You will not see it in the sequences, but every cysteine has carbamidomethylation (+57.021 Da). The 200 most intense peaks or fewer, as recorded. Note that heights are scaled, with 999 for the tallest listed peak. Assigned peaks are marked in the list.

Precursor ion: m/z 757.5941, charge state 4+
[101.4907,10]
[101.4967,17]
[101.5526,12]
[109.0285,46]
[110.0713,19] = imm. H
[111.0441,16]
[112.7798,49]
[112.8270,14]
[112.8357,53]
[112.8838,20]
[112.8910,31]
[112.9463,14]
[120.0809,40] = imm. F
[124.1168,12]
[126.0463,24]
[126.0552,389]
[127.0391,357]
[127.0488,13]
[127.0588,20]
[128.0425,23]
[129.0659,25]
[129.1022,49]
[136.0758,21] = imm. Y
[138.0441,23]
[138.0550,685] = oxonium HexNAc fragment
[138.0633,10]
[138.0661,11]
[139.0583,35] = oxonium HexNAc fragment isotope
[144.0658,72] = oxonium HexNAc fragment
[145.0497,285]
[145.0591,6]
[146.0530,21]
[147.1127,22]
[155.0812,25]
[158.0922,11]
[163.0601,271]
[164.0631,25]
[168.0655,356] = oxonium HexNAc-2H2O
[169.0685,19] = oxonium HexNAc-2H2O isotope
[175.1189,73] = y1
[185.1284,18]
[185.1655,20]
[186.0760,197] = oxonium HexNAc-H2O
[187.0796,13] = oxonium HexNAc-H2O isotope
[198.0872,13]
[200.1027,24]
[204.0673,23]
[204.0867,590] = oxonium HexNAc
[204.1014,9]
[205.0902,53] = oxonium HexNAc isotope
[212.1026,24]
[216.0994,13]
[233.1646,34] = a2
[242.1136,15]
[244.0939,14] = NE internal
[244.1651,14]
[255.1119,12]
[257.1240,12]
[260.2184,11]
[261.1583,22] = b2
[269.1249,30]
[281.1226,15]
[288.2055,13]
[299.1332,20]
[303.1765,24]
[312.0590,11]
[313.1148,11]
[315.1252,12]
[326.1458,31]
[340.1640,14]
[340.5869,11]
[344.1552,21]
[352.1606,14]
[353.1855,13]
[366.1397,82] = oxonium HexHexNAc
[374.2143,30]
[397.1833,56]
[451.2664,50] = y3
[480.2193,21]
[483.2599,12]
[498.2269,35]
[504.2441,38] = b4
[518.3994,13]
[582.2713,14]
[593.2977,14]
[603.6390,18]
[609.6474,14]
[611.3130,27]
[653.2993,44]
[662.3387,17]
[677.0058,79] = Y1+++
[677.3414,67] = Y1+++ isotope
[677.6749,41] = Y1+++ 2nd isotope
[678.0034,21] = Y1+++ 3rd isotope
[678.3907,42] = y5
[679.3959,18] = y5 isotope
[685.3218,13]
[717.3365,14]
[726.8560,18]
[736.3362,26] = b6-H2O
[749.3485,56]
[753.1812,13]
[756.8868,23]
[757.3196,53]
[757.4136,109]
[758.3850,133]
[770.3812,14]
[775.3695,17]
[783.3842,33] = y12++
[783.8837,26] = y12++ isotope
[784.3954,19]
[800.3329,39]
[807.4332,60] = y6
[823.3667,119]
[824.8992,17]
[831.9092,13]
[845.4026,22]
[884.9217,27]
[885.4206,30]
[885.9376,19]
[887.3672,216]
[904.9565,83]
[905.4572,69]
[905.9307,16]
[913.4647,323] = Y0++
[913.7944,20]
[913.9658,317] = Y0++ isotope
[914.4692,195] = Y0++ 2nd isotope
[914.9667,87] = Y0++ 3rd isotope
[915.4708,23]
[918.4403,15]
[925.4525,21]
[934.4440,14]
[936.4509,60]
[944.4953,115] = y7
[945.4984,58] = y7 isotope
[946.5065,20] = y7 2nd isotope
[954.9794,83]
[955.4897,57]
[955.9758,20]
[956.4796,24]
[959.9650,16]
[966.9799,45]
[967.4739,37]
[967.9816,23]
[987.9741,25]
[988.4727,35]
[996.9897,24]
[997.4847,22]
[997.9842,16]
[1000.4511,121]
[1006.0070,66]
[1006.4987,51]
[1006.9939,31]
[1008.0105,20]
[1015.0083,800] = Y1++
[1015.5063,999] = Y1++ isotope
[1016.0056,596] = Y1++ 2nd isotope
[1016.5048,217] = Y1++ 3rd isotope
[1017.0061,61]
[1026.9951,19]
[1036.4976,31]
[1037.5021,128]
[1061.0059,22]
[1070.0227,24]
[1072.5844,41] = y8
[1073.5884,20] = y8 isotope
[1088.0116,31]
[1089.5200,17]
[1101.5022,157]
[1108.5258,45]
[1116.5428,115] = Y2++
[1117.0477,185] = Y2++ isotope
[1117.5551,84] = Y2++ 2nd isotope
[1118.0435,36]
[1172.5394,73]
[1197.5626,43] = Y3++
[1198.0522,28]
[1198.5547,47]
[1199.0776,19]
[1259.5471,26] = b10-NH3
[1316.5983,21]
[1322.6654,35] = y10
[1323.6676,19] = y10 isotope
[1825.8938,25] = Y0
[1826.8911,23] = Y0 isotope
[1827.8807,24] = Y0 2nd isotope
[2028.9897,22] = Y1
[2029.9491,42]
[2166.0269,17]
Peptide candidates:
1. FLNESYKHEQVYIR plus an N-glycan near 1200 Da; its composition is open, taking the precursor as the M+1 isotope peak (prob. 90%)
Neutral mass: 3026.347 Da

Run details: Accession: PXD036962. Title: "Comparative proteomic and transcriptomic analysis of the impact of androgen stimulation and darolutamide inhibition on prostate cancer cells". Species: Homo sapiens. The sample: strain: VCaP; material: prostate cancer cell line. For digestion, trypsin was used. Which instrument and fragmentation? Q Exactive Plus and HCD.